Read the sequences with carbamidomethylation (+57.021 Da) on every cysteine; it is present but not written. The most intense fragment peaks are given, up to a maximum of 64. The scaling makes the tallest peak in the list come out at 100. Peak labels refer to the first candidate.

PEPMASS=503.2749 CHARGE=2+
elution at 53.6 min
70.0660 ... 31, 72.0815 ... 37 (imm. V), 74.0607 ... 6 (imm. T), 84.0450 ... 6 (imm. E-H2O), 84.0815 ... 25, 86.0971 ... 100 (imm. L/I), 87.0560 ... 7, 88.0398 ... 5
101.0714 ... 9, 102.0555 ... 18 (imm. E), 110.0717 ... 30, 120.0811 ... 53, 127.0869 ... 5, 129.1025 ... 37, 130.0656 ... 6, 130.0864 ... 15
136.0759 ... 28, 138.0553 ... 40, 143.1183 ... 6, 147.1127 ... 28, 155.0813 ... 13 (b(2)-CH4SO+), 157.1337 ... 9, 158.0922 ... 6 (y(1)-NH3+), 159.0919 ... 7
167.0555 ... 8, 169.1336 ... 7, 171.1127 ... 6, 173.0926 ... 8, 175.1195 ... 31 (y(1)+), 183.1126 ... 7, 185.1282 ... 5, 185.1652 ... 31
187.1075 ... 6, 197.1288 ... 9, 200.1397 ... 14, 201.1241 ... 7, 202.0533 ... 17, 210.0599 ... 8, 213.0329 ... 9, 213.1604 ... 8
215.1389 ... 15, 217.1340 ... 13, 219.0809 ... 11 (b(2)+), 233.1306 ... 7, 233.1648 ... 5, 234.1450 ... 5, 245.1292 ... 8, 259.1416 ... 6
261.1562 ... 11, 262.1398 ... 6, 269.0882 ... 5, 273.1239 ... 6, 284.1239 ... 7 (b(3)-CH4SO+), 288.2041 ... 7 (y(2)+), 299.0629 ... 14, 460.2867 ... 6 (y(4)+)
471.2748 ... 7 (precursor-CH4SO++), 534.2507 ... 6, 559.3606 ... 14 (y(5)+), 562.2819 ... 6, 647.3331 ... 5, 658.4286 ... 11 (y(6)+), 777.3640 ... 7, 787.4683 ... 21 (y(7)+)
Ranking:
1) AM(+15.99)EVVATLR, firm
Modified residues: oxidation on M2
Theoretical neutral mass: 1004.5325 Da
Bonds covered: 6 of 8
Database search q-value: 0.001
Taxon: Caenorhabditis elegans
Observed mass: 1004.535 Da
Residues whose order the peaks leave open: A1-M2, A6-T7

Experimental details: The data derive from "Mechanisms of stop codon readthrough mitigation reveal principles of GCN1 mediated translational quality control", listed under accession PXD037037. The study's record names Caenorhabditis elegans and Homo sapiens. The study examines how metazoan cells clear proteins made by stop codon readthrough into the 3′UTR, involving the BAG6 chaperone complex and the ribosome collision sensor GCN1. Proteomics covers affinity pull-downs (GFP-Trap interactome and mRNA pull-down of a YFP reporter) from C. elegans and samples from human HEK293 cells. Protein digestion was performed with trypsin. The fragmentation method was HCD, and the measurements were made on Q Exactive HF.